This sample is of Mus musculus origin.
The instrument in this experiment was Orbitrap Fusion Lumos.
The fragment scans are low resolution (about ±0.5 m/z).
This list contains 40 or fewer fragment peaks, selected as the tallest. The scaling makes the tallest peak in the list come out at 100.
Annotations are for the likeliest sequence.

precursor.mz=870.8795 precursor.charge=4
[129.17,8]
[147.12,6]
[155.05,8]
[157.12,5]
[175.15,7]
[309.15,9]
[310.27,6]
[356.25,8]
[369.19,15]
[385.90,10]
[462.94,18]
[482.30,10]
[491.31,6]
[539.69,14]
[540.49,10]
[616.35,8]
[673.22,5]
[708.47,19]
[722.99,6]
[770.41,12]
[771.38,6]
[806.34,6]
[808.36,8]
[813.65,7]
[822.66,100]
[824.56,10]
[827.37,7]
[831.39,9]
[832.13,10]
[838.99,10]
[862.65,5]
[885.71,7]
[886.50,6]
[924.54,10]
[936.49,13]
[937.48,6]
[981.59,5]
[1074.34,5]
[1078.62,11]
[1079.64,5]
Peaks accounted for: nothing assigned
Best hit: unassigned